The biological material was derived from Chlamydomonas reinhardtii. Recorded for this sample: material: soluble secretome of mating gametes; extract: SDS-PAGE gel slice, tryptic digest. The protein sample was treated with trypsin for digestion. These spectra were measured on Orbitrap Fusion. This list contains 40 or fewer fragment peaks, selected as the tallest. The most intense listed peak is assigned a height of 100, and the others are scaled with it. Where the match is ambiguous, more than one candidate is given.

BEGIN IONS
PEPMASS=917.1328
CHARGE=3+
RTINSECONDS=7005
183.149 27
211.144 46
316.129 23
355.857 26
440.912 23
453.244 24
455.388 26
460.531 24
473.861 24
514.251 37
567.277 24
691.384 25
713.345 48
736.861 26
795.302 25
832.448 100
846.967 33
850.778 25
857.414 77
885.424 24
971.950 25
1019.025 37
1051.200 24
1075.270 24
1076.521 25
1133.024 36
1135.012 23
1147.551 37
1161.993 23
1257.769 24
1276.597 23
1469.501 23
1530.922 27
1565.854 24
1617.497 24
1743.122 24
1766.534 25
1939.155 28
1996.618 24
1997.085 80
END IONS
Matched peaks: 832.448: y6, 857.414: y15^2, 713.345: b7, 514.251: b5, 1019.025: y18^2, 1147.551: y9, 736.861: y12^2, 1076.521: y8, 567.277: b6-H2O, 1276.597: y10
Best candidate: AVDDLAQPLLPSGPVEAEDPNFWIR - very likely
Modifications: none
Chemical formula: C125H189N31O39
Calculated monoisotopic mass: 2748.3759 Da
Precursor error: +0.2 ppm
Explained intensity: 34%
Protein: ARID domain-containing protein (CHLRE_12g508050v5, A0A2K3D2T6)
Protein's organism: Chlamydomonas reinhardtii
Observed mass: 2748.377 Da